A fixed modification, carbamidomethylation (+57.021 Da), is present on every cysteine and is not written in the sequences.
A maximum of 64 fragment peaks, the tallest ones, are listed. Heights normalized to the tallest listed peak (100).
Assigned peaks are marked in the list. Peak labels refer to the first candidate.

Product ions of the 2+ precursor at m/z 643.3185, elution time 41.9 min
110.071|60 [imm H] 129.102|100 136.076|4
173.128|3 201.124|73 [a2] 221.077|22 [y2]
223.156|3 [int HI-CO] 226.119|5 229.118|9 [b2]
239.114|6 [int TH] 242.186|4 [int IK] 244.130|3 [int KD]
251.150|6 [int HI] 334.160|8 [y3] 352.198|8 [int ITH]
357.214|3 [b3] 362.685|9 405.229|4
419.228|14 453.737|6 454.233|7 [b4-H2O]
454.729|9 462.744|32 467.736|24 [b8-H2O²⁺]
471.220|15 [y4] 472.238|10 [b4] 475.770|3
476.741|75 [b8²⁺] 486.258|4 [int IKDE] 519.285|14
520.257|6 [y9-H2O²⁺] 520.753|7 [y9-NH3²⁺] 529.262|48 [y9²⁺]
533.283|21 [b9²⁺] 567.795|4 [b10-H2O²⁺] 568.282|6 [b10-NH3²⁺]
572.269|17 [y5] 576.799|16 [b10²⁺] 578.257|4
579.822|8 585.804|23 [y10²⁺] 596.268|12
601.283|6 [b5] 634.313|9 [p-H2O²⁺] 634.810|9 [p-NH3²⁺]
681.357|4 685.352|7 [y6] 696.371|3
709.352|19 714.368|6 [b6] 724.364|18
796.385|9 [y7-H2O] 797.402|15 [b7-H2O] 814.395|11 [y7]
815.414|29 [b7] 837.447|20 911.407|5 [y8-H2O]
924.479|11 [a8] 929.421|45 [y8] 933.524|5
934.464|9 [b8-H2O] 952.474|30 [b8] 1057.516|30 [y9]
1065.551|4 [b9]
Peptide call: DIKDEITHISD
Reliability: confident
Molecular formula: C54H88N14O22
Theoretical neutral mass: 1284.6198 Da
Share of listed intensity explained: 71%
Backbone bonds with an ion: 10 of 10
Source protein: Isoform 2 of Inhibitor of nuclear factor kappa-B kinase-interacting protein (Ikbip, Q9DBZ1-2)
Position in protein: 335-345
Observed mass: 1284.622 Da
Residues the ladder does not order: none

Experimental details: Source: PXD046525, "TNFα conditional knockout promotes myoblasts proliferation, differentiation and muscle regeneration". Source species: Mus musculus. The protein sample was treated with trypsin for digestion. Spectra were acquired by HCD fragmentation; the instrument was Orbitrap Exploris 480.